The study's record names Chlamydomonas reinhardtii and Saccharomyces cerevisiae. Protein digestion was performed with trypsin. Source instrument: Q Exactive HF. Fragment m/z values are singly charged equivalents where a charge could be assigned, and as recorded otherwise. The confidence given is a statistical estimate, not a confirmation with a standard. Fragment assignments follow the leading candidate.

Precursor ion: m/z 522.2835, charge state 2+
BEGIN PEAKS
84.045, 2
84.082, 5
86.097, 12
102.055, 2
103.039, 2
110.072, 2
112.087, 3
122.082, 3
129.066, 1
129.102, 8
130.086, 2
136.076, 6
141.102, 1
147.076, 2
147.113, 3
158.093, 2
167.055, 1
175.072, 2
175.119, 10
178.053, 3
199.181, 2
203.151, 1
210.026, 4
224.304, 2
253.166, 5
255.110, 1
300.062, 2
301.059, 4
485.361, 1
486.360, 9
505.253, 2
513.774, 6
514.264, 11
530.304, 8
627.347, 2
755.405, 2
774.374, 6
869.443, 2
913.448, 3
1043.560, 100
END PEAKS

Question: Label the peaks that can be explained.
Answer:
84.045 E-H2O immonium
86.097 L/I immonium
102.055 E immonium
112.087 R-NH3 immonium
158.093 y1-NH3
175.119 y1
253.166 b2-NH3
513.774 parent-NH3++
514.264 b4
530.304 y4
627.347 b5
755.405 b6
774.374 y6
869.443 b7
913.448 y7-NH3
1043.560 parent

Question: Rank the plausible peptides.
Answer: IREDLQNR, probability 99%

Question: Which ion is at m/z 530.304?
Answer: Assignment for m/z 530.304: y4, i.e. the last 4 residues (LQNR), charge 1+.

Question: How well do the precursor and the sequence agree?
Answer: Calc. m/z 522.2833, error +0.5 ppm.